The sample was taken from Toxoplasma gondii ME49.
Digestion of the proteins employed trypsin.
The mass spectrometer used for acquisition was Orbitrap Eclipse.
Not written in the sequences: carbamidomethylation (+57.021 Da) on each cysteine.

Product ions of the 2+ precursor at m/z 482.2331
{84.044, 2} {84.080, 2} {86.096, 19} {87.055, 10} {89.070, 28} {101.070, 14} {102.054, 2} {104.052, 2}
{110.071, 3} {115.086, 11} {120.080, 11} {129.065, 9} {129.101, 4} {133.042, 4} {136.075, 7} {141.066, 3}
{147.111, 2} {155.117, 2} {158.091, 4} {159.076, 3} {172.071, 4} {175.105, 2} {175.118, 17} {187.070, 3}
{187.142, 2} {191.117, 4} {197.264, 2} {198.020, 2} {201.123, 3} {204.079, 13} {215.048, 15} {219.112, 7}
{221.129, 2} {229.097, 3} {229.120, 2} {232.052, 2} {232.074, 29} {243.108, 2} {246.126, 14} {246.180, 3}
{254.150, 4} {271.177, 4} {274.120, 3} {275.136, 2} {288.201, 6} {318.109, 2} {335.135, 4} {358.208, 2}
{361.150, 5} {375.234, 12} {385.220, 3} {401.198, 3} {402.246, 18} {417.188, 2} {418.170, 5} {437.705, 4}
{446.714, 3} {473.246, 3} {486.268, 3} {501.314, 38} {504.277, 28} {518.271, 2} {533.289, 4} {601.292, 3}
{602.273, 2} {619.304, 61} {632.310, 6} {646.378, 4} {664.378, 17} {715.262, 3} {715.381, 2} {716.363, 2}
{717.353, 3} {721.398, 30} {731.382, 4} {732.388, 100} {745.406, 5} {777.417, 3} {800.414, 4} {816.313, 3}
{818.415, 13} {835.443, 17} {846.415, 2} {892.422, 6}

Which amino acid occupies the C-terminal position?
It is arginine (R).

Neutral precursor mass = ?
962.452 Da. Working: subtract the proton mass 1.00728 from the m/z, then multiply by 2.

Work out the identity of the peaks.
175.118 y1 +R; 288.201 y2 +L; 375.234 y3 +S; 504.277 y4 +E; 619.304 y5 +D; 732.388 y6 +L; 892.422 y7 +C; 446.714 y7++; 232.074 b2 +AC; 158.091 y1-NH3; 271.177 y2-NH3; 358.208 y3-NH3; 486.268 y4-H2O; 601.292 y5-H2O; 602.273 y5-NH3; 437.705 y7-H2O++; 204.079 a2; 201.123 int. SL; 229.120 int. LD; 246.126 int. CL-CO; 274.120 int. CL; 84.044 Imm-E-H2O; 86.096 Imm-L/I; 102.054 Imm-E; 133.042 Imm-C(cam)

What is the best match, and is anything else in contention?
ACLDESLR - secure, 99%
Looks chimeric with: GEMLTGEVK/2 at m/z 482.24, with 147.111 y1; 187.070 b2; 246.180 y2; 318.109 b3; 533.289 y5; 646.378 y6; 777.417 y7